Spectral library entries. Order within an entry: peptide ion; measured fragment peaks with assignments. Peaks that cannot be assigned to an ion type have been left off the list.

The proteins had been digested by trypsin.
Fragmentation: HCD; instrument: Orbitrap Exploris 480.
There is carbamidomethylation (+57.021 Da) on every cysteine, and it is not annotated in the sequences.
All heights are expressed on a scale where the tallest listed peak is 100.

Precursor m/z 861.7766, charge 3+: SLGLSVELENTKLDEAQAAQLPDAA
101.071	11 immonium Q
161.092	11 y2+
173.129	19 a2+
185.092	9 internal PD-CO
187.071	6 internal DA
200.103	10 internal AQ
201.123	13 b2+
213.087	53 internal PD
258.145	20 b3+
271.139	10 internal AQA
276.121	4 y3+
284.124	39 internal PDA
326.169	6 internal LPD
343.235	9 a4+
355.161	16 y4-H2O+
371.233	6 b4+
373.172	100 y4+
440.253	4 b5-H2O+
458.263	5 b5+
486.255	19 y5+
539.322	5 b6-H2O+
668.361	6 b7-H2O+
686.374	4 b7+
756.387	5 y8+
850.442	5 b16++
914.466	7 b17++
928.501	4 b9+
941.478	4 b18-NH3++
949.986	7 b18++
985.513	5 b19++
1049.546	7 b20++
1106.083	5 b21++
1143.568	6 b11+
1203.602	4 b23-NH3++
1628.830	4 b15+
1699.890	4 b16+
Conf.: almost certain, 99%

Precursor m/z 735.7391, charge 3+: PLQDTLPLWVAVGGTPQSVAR
101.071	7 immonium Q
143.118	9 internal VA-CO
159.091	86 immonium W
171.112	9 internal VA
175.119	6 y1+
183.149	9 a2+
211.144	6 b2+
246.155	4 y2+
286.153	4 internal WV
329.186	5 y6++
339.204	8 b3+
357.191	4 internal WVA
397.224	8 internal PLW
454.229	9 b4+
477.255	3 y10-H2O++
555.273	4 b5+
567.329	4 internal PLWVA
650.348	8 b6-H2O+
657.366	39 y6+
668.359	27 b6+
758.416	9 y7+
765.412	4 b7+
797.421	5 y8-H2O+
815.437	42 y8+
854.445	16 y9-H2O+
860.484	6 b8-H2O+
872.456	100 y9+
878.495	51 b8+
953.517	7 y10-H2O+
971.527	30 y10+
1024.551	7 y11-H2O+
1036.577	4 a9+
1042.563	28 y11+
1046.566	4 b9-H2O+
1064.575	32 b9+
1141.631	6 y12+
1163.655	4 b10+
1234.681	7 b11+
Conf.: almost certain, 99%